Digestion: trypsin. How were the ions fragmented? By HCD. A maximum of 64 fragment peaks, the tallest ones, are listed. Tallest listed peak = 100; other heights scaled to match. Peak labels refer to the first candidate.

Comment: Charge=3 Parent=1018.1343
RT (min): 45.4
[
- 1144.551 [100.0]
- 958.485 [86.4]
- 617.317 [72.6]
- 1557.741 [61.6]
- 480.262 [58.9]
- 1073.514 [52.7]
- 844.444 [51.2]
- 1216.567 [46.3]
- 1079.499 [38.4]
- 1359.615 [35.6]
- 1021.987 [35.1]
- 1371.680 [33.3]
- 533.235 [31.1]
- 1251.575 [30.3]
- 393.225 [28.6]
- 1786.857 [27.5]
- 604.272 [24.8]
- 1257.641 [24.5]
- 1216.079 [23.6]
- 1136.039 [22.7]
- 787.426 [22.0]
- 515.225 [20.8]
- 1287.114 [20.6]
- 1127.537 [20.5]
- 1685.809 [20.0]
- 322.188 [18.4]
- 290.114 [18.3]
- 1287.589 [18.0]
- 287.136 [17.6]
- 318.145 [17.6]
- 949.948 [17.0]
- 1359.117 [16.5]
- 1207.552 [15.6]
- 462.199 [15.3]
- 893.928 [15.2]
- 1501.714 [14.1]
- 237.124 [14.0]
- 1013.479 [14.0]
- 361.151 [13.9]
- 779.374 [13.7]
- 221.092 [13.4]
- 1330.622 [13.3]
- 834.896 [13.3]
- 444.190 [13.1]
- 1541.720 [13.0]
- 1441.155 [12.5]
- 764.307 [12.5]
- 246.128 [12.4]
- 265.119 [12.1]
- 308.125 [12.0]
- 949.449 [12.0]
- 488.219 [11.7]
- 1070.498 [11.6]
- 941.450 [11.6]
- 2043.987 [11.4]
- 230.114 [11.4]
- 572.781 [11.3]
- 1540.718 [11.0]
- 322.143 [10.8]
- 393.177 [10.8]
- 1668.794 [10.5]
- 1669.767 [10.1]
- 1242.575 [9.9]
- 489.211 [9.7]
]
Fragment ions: 322.188 -> y2 +FR; 393.225 -> y3 +A; 480.262 -> y4 +S; 617.317 -> y5 +H; 787.426 -> y7 +GI; 844.444 -> y8 +G; 958.485 -> y9 +N; 1073.514 -> y10 +D; 1144.551 -> y11 +A; 572.781 -> y11(2+); 1257.641 -> y12 +I; 1371.680 -> y13 +N; 1557.741 -> y15 +GE; 779.374 -> y15(2+); 1685.809 -> y16 +Q; 1786.857 -> y17 +T; 893.928 -> y17(2+); 1021.987 -> y20(2+) +GAQ; 1079.499 -> y21(2+) +D; 1136.039 -> y22(2+) +I; 1251.575 -> y24(2+) +AC[Carbamidomethyl]; 1287.114 -> y25(2+) +A; 1330.622 -> y26(2+) +S; 1359.117 -> y27(2+) +G; 393.177 -> b4; 941.450 -> y9-17; 1127.537 -> y11-17; 1540.718 -> y15-17; 1668.794 -> y16-17; 834.896 -> y16-17(2+); 949.449 -> y18-17(2+); 1013.479 -> y20-17(2+); 1070.498 -> y21-18(2+); 1207.552 -> y23-17(2+); 1242.575 -> y24-18(2+); 318.145 -> b3-18; 462.199 -> b5-18; 533.235 -> b6-18; 604.272 -> b7-18; 764.307 -> b8-18; 221.092 -> internal-YG; 230.114 -> internal-QT; 237.124 -> internal-TY-28; 265.119 -> internal-TY; 287.136 -> internal-TQG; 290.114 -> internal-YGS-18; 308.125 -> internal-YGS; 322.143 -> internal-TYG; 949.948 -> y18-17(2+) 13C; 1359.615 -> y27(2+) 13C; 1541.720 -> y15-17 13C
Possible sequences:
* ATYGSAAC[Carbamidomethyl]IDGAQTQGENIADNGGIHSAFR (confidence 0.99)
Monoisotopic mass: 3051.3741 Da | Explained intensity: 86% | Measured neutral mass: 3051.381 Da | Order not fixed by the main ion series: A1-Y3, A7-C8, G11-Q13, G16-E17, G24-I25, F29-R30